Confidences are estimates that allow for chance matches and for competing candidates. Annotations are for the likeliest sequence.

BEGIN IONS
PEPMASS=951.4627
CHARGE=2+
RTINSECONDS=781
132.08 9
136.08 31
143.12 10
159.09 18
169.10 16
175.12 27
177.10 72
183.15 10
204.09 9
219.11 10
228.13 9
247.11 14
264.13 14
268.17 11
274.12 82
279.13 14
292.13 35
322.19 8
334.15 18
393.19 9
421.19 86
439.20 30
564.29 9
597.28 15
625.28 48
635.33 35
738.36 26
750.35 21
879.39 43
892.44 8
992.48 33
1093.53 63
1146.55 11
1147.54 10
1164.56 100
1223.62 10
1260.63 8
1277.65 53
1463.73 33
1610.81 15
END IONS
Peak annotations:
- y_1, 175.12
- y_2, 322.19
- y_4, 564.29
- y_5, 635.33
- y_6, 750.35
- y_7, 879.39
- y_8, 992.48
- y_9, 1093.53
- y_10, 1164.56
- y_11, 1277.65
- y_12, 1463.73
- b_2, 292.13
- b_3, 439.20
- b_4, 625.28
- b_5, 738.36
- y_10-H2O, 1146.55
- y_10-NH3, 1147.54
- y_11-NH3, 1260.63
- b_2-H2O, 274.12
- b_3-H2O, 421.19
- b_7-H2O, 892.44
- a_1, 177.10
- a_2, 264.13
- a_4, 597.28
- int(FW), 334.15
- imm(W), 159.09
Assignment: [+57.0215]-FSFWLATIEDANQFR
ID confidence: 70%
Next best: none of these - 30%
Neutral mass: 1900.911 Da

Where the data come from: Cleavage enzyme: trypsin. The peptides were measured on Q Exactive HF.